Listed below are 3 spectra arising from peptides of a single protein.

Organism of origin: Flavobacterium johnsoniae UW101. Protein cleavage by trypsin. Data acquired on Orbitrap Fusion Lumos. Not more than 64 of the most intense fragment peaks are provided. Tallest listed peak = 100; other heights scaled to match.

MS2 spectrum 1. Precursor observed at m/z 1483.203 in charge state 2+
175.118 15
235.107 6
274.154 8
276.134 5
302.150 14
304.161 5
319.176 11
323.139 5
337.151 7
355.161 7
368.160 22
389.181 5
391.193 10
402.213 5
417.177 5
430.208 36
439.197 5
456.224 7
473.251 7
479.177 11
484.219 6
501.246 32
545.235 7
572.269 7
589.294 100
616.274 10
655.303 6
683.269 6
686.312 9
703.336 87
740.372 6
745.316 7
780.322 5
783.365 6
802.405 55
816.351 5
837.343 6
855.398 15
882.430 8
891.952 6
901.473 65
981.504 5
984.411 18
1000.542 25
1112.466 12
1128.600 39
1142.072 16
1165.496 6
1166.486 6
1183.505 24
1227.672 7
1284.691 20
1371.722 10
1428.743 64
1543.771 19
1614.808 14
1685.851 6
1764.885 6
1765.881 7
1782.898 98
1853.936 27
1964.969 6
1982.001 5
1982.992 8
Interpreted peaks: 175.118 y1, 235.107 internal YA, 276.134 internal FQ, 302.150 internal PGF, 304.161 y2, 355.161 internal PAAD, 368.160 b3, 391.193 y3, 417.177 internal DPGF, 430.208 internal PGFQ, 439.197 b4, 479.177 internal YAED, 501.246 internal PGFQA, 572.269 y5-NH3, 589.294 y5, 683.269 b6, 686.312 y6-NH3, 703.336 y6, 780.322 b7, 802.405 y7, 837.343 b8, 891.952 y18²⁺, 901.473 y8, 984.411 b9, 1000.542 y9, 1112.466 b10, 1128.600 y10, 1142.072 y23²⁺, 1165.496 b11-H2O, 1166.486 b11-NH3, 1183.505 b11, 1227.672 y11, 1284.691 y12, 1371.722 y13, 1428.743 y14, 1543.771 y15, 1614.808 y16, 1685.851 y17, 1764.885 y18-H2O, 1765.881 y18-NH3, 1782.898 y18, 1853.936 y19, 1964.969 y20-NH3, 1982.001 y20, 1982.992 y20+i
First choice: GFYAEDPGFQAPAADGSGVQVVVNPTSER (prob. 99%)

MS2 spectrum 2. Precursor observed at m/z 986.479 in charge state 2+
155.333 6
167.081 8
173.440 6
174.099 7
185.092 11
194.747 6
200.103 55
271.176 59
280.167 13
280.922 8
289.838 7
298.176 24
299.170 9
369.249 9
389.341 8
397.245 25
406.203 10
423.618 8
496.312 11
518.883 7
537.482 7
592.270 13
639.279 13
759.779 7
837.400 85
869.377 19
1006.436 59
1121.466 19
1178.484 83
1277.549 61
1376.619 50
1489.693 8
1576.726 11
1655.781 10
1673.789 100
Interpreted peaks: 167.081 internal PS-H2O, 185.092 internal PS, 200.103 b3, 271.176 a4, 280.167 internal PSI-H2O, 298.176 internal PSI, 299.170 b4, 369.249 internal IVVG, 397.245 internal VPSI, 406.203 y4, 496.312 internal PSIVV, 592.270 y6, 639.279 y12²⁺, 837.400 y16²⁺, 869.377 y8, 1006.436 y9, 1121.466 y10, 1178.484 y11, 1277.549 y12, 1376.619 y13, 1489.693 y14, 1576.726 y15, 1655.781 y16-H2O, 1673.789 y16
First choice: AAGVPSIVVGDHNYGEGSSR (prob. 99%)

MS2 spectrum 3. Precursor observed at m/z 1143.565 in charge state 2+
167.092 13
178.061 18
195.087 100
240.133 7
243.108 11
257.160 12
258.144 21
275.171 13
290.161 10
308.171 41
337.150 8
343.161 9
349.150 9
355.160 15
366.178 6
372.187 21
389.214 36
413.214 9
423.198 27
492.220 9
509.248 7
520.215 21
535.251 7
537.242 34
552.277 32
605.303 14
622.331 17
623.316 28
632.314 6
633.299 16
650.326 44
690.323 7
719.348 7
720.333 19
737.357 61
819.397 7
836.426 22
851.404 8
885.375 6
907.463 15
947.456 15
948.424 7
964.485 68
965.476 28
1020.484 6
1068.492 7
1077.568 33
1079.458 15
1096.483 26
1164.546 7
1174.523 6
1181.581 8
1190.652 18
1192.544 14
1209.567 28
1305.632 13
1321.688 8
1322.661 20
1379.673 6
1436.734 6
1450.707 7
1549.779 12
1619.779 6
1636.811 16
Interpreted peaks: 167.092 a2, 195.087 b2, 243.108 internal NQ, 257.160 y2-H2O, 258.144 y2-NH3, 275.171 y2, 290.161 b3-H2O, 308.171 b3, 343.161 internal LDN, 349.150 internal NAY, 366.178 internal HLD, 372.187 y3-NH3, 389.214 y3, 423.198 b4, 509.248 a5, 520.215 b5-NH3, 535.251 y4-NH3, 537.242 b5, 552.277 y4, 622.331 a6, 623.316 y5, 632.314 b6-H2O, 633.299 b6-NH3, 650.326 b6, 719.348 b7-H2O, 720.333 b7-NH3, 737.357 b7, 819.397 y7-NH3, 836.426 y7, 851.404 b8, 907.463 y8, 947.456 y9-NH3, 948.424 b9-NH3, 964.485 y9, 1068.492 a10, 1077.568 y10, 1079.458 b10-NH3, 1096.483 b10, 1190.652 y11, 1192.544 b11-NH3, 1209.567 b11, 1305.632 b12-NH3, 1321.688 y12, 1322.661 b12, 1379.673 b13, 1450.707 b14, 1549.779 b15, 1619.779 y15-NH3, 1636.811 y15
First choice: GHLDNISNNMLIGAVNAYNQK (prob. 99%)

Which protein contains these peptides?
Aconitate hydratase A (Fjoh_1952, A5FII8).

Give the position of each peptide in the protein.
GFYAEDPGFQAPAADGSGVQVVVNPTSER (521-549), GHLDNISNNMLIGAVNAYNQK (593-613), AAGVPSIVVGDHNYGEGSSR (637-656).

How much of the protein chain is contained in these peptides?
The covered part amounts to 70 of 765 residues (9%).